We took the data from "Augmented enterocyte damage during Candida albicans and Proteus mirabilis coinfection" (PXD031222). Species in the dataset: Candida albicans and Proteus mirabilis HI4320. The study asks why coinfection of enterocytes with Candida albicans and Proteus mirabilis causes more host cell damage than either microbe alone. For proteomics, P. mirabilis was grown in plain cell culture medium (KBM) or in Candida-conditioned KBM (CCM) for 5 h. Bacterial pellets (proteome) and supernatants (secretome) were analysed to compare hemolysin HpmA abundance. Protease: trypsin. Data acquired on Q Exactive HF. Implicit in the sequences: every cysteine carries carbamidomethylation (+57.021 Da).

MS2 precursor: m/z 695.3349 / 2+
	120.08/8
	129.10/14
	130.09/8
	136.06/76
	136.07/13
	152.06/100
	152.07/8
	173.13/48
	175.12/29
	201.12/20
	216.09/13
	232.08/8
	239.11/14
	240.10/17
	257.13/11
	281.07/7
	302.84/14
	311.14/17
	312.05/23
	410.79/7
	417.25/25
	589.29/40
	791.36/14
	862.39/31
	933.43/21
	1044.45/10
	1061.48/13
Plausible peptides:
* SLQQAASDGDIER | 0.99
PTMs: none | Elemental formula: C55H92N18O24 | Calculated mass: 1388.6532 Da | Matched intensity: 43% | Bond coverage: 8 of 12 | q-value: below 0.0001 | Protein match: Glutamyl-tRNA reductase (hemA, B4EVR6) | Organism: Proteus mirabilis | Precursor neutral mass: 1388.655 Da | Stretches of unproven order: S1-L2, S7-D8, G9-D10, I11-E12
Fragment matches: y1 +R 175.12, y3 +IE 417.25, y5 +GD 589.29, y7 +SD 791.36, y8 +A 862.39, y9 +A 933.43, y10 +Q 1061.48, b2 +SL 201.12, y10-NH3 1044.45, a2 173.13, QQ internal 257.13